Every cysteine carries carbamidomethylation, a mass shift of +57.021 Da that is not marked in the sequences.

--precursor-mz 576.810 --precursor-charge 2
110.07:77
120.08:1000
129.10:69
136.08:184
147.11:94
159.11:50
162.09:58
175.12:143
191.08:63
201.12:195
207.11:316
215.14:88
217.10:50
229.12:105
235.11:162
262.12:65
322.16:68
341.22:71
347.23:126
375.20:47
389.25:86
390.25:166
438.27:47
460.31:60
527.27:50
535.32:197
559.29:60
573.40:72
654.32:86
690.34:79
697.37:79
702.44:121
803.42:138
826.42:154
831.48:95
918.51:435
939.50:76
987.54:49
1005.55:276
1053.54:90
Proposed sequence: FSSEELLSLK [99%]
PTMs: none | Elemental formula: C52H85N11O18 | Monoisotopic mass: 1151.6074 Da | Measured neutral mass: 1151.605 Da | Order taken from the database: S8-L9
Marked peaks:
mz,ion
120.08,F immonium
129.10,y1-H2O
147.11,y1
201.12,internal LS
207.11,a2
217.10,b2-H2O
235.11,b2
347.23,y3
460.31,y4
573.40,y5
702.44,y6
831.48,y7
918.51,y8
987.54,y9-H2O
1005.55,y9
Further peaks fit a co-eluting peptide: VESVFLNIEAVNTHR (3+, m/z 576.64): y1 175.12, b2 229.12, y4 527.27, y6 697.37, y7 826.42, y8 939.50, y9 1053.54

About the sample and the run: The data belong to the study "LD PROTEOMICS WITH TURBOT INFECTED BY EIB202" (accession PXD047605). Sample organism: Scophthalmus maximus. Sample details: material: liver lipid droplets; time: 48 hours post-injection; treatment: PBS injection (control). Proteolysis: trypsin. Mass spectrometer: Q Exactive HF. Fragmentation method: HCD.